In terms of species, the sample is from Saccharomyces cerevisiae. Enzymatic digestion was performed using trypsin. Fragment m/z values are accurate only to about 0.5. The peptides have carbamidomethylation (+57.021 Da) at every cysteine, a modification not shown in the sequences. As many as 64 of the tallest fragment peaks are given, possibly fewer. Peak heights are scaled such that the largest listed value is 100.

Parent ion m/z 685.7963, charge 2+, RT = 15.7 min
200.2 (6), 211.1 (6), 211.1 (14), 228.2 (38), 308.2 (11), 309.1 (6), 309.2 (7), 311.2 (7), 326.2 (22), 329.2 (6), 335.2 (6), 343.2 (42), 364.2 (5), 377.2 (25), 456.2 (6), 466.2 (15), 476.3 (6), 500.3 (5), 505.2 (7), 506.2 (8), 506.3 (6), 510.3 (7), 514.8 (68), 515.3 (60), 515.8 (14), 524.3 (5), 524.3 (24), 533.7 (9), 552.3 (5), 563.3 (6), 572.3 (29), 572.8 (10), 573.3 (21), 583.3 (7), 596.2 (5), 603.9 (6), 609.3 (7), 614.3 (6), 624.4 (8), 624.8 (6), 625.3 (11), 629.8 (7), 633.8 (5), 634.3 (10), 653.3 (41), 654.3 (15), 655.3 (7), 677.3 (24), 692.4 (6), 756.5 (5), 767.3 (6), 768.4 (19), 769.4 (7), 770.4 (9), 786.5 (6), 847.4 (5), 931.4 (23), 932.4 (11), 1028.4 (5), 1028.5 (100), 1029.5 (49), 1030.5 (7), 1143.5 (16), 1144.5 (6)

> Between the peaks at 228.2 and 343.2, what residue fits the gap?
For a gap of 115.0, the match is aspartate (D), with residue mass 115.0.

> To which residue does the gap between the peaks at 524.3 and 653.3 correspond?
Gap of 129.0 observed, consistent with residue mass 129.0 for glutamate (E).

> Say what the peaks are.
y8 at 1028.5, y8^2 at 514.8, y8 iso1 at 1029.5, b3 at 343.2, y5 at 653.3, b2 at 228.2, y9^2 at 572.3, y3 at 377.2, y4 at 524.3, y7 at 931.4, b3-NH3 at 326.2, y6 at 768.4, y9 at 1143.5, y5 iso1 at 654.3, y7^2 at 466.2, b2-NH3 at 211.1, y7 iso1 at 932.4, y4-H2O at 506.2, y6 iso1 at 769.4, y9 iso1 at 1144.5, a2 at 200.2, b7 at 847.4

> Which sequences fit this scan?
NLDPYDEFSDR (0.99)

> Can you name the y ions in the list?
y3, y4, y5, y6, y7, y8 and y9.

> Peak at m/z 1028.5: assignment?
The m/z 1028.5 peak is y8, meaning the last 8 residues (PYDEFSDR), charge 1+.

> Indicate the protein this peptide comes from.
ATP-dependent bile acid permease (YBT1, P32386), residues 1475 to 1485.

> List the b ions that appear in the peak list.
b2, b3 and b7.